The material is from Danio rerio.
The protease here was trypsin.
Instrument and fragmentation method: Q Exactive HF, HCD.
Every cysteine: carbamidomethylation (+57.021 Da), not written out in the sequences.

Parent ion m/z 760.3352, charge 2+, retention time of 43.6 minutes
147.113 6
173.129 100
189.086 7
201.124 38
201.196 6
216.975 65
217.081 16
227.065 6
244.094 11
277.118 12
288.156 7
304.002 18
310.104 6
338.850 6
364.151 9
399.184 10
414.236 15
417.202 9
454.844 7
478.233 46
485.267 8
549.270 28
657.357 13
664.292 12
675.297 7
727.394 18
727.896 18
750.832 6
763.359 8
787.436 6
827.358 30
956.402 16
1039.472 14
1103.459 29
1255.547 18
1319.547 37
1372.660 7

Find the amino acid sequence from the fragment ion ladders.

In neutral form, the 2+ precursor at m/z 760.3352 has a mass of 1518.656 Da.

y-ion series, C-terminus onward, starting at 19.018 (water plus a proton):
y1 147.113: +128.095 = K
y? 478.233: +331.120 = an unresolved gap
y? 549.270: +71.037 = A
y? 664.292: +115.022 = D
y? 827.358: +163.066 = Y
y? 956.402: +129.044 = E
y? 1319.547: +363.145 = an unresolved gap
Gap between the last y ion and the whole peptide (MH+): 200.12 = a gap consistent with L/I + S, or T + V

b ions in order from the N-terminus, measured from a proton (1.007):
b2 201.124: +200.117 = a gap consistent with L/I + S, or T + V
b3 288.156: +87.032 = S
b4 417.202: +129.046 = E

The complement of y 956.402 lies 147.07 from b 417.202: F

So far the sequence reads {200.117}SEFEYDA{331.120}K, with masses in place of the unread parts.

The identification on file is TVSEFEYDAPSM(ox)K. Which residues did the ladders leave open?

Gap 200.117 -> TV (200.116)
Gap 331.120 -> PSM(ox) (331.120)
Total: 1518.655 Da calculated, 1518.656 Da from the precursor.

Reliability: 0.99
Matched peaks:
ion	m/z
y1	147.113
y4	478.233
y5	549.270
y6	664.292
y7	827.358
y8	956.402
y11	1319.547
b2	201.124
b3	288.156
b4	417.202
y2-NH3	277.118
y3-NH3	364.151
y4-CH4SO	414.236
y7-CH4SO	763.359
y9-CH4SO	1039.472
y11-CH4SO	1255.547
b4-H2O	399.184
b6-H2O	675.297
a2	173.129
int(SE-CO)	189.086
int(SE)	217.081